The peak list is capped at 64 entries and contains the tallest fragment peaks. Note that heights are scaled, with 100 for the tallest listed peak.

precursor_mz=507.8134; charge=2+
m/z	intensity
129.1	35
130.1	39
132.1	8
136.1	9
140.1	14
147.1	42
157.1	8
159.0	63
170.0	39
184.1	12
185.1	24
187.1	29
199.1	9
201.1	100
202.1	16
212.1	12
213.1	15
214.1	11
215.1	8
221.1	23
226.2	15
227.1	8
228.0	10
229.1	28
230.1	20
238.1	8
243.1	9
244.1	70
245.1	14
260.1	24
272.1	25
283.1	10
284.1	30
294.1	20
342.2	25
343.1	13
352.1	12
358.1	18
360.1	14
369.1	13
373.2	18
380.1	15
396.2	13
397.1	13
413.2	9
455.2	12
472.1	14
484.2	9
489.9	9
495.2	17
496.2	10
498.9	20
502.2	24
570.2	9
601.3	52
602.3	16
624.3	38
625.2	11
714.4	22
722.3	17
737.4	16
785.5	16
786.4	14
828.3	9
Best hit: QTLEK[+42.0106]ILK (99%)
Chemical formula: C46H83N11O14; Monoisotopic mass: 1013.6121 Da; Precursor error: +0.1 ppm; Share of listed intensity explained: 22%; Measured neutral mass: 1013.612 Da
Assignments:
y1 147.1
y2 260.1
y3 373.2
y6 785.5
b4 472.1
y1-H2O 129.1
y2-NH3 243.1
b2-H2O 212.1
b2-NH3 213.1
b4-NH3 455.2
b5-H2O 624.3
b6-H2O 737.4
precursor-H2O^2+ 498.9
b5-H2O M+1 625.2

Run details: The biological source of the sample is Rattus norvegicus. The sample: strain: Sprague Dawley; material: ventral tegmental area tissue; extract: RIPA lysate, SDS-PAGE in-gel trypsin digest. Instrument: Orbitrap Fusion Lumos. Expect fragment mass errors of up to 0.5 m/z.